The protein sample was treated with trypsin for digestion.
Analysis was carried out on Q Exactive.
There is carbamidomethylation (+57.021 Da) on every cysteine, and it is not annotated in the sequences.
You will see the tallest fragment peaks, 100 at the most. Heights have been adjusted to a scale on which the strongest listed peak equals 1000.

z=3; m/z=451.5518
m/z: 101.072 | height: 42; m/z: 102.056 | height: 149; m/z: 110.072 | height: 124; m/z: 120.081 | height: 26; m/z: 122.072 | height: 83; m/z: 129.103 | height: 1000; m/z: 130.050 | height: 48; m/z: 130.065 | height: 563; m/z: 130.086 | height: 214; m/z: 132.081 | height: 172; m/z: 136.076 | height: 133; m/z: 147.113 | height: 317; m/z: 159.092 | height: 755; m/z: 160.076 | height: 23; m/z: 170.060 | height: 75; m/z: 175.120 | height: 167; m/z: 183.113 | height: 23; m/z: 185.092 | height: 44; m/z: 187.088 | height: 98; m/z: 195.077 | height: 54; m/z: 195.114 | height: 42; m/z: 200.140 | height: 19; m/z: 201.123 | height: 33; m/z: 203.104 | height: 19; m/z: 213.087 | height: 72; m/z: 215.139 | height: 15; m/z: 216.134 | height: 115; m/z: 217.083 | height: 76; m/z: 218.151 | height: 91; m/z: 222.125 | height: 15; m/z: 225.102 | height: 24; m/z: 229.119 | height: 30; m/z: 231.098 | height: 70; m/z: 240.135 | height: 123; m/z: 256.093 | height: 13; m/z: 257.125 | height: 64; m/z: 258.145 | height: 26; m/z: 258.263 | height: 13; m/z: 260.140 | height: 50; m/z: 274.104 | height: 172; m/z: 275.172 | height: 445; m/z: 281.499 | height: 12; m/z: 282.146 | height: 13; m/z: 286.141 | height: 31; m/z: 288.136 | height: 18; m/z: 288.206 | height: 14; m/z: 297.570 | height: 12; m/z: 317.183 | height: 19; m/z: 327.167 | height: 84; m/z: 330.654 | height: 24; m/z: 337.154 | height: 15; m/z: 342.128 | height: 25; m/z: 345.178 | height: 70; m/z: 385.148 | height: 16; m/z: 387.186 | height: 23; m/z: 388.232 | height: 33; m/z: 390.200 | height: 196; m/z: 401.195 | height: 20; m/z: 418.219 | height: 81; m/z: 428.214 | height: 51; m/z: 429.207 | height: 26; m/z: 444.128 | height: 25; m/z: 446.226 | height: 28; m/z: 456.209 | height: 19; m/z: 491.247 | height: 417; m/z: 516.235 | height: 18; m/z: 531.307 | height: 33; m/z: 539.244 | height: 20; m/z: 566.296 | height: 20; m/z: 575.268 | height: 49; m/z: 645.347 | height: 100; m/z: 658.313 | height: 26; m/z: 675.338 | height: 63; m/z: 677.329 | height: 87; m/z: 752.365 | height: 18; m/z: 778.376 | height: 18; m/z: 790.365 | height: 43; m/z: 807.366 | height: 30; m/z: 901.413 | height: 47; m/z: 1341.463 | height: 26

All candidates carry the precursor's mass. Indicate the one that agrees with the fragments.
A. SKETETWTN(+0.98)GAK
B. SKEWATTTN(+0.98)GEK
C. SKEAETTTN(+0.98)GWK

A (SKETETWTN(+0.98)GAK). How many b and y ions match? 12 for A, 4 for B and 3 for C.

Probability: 0.99
Matched peaks:
102.056	immonium E
129.103	y1-H2O
130.086	y1-NH3
147.113	y1
159.092	immonium W
187.088	y4-NH3²⁺
200.140	y2-H2O
201.123	y2-NH3
203.104	int(ET-CO)
213.087	int(ET-H2O)
216.134	b2
217.083	int(TN(+0.98))
218.151	y2
231.098	int(ET)
256.093	int(TN(+0.98)G-H2O)
258.145	y3-NH3
274.104	int(TN(+0.98)G)
275.172	y3
288.136	b5²⁺
317.183	a3
327.167	b3-H2O
330.654	y6-NH3²⁺
345.178	b3
390.200	y4
428.214	b4-H2O
446.226	b4
491.247	y5
575.268	b5
658.313	b6-H2O
677.329	y6
778.376	y7